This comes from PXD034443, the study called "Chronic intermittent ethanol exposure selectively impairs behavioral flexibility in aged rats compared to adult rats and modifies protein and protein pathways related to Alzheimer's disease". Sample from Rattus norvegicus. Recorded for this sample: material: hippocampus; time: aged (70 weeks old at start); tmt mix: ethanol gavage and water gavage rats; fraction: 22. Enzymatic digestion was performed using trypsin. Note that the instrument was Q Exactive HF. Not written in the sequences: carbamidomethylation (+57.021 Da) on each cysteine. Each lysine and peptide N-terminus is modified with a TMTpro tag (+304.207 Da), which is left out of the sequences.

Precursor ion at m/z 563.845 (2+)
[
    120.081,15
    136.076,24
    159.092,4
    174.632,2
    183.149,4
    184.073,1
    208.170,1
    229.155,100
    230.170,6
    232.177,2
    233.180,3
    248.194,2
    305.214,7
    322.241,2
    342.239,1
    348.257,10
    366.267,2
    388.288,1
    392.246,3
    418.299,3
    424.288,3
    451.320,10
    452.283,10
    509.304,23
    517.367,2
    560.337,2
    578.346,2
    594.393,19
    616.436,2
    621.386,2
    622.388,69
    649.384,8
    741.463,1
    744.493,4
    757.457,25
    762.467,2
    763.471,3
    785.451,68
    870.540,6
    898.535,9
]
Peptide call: FGLYLPL
Estimated confidence: 90%
Mods: only the fixed ones | Monoisotopic mass: 1125.6759 Da | Share of listed intensity explained: 82% | Bonds covered: 5 of 6 | Protein match: Electrogenic aspartate/glutamate antiporter SLC25A13, mitochondrial (Slc25a13, F1LZW6) | Location: 655-661 | Cleavage: one end was not made by the enzyme | Order not shown by the fragments: P6-L7
Identified fragments: y2 = 229.155; b3 = 622.388; b4 = 785.451; a4 = 757.457; immonium Y = 136.076; b2 = 509.304; a3 = 594.393; immonium F = 120.081; b1 = 452.283; b5 = 898.535; whole tag = 305.214; a5 = 870.540; a1 = 424.288; y3 = 342.239